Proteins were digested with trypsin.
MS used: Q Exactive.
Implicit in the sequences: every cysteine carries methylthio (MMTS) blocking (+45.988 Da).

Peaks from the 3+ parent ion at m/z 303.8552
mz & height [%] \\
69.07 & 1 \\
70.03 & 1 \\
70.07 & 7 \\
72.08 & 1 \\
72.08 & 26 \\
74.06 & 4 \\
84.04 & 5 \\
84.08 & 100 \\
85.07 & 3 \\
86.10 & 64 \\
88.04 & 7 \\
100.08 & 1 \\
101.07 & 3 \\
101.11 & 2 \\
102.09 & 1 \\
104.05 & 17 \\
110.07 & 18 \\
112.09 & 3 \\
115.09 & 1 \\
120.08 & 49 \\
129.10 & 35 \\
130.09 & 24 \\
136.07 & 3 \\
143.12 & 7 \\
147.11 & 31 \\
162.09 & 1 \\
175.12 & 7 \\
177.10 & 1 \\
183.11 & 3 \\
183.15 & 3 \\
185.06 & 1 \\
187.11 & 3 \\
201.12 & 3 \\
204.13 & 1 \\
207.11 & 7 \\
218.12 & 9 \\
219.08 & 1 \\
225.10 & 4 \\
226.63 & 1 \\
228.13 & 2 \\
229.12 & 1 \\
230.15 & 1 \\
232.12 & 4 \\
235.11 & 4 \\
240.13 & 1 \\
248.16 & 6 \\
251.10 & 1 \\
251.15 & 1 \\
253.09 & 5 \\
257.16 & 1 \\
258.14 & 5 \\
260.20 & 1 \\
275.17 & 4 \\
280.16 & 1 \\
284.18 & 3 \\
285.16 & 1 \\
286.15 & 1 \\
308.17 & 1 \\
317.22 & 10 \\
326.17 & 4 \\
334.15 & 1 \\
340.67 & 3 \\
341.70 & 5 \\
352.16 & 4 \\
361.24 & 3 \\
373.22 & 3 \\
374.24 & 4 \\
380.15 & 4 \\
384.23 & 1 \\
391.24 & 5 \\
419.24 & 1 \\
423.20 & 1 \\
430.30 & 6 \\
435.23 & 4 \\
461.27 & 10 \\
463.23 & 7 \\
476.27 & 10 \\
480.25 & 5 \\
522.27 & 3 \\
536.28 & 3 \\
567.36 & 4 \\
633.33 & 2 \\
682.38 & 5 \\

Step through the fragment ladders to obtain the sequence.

In neutral form, the 3+ precursor at m/z 303.8552 has a mass of 908.544 Da.

y ladder, read from the C-terminal end, beginning with water plus a proton (19.018):
y1 147.11: +128.09 = K
y2 260.20: +113.09 = L/I
y3 317.22: +57.02 = G
y4 430.30: +113.08 = L/I
y5 567.36: +137.06 = H
y6 682.38: +115.02 = D
From the final y ion to the whole peptide (MH+): 227.17 = a gap that fits K + V (order open)

Reading, N- to C-terminus: {227.17}DHLGLK (unresolved stretches are given as masses). I and L are not distinguished.

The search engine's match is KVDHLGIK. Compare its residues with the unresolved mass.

227.17 Da is KV, whose residues add up to 227.163.
Peptide mass: 908.544 Da (calculated).

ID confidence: 99%
Identified fragments: 84.08 K-NH3 immonium, 86.10 L/I immonium, 129.10 y1-H2O+, 147.11 y1+, 72.08 V immonium, 130.09 y1-NH3+, 110.07 H immonium, 317.22 y3+, 463.23 b4-NH3+, 88.04 D immonium, 430.30 y4+, 341.70 y6++, 480.25 b4+, 682.38 y6+, 74.06 y1++, 567.36 y5+, 232.12 b4-NH3++, 352.16 internal VDH, 326.17 b3-NH3+, 284.18 y5++, 373.22 b7-H2O++, 101.11 a1+, 633.33 b6-NH3+, 228.13 y6+++, 260.20 y2+, 423.20 internal DHLG, 308.17 internal HLG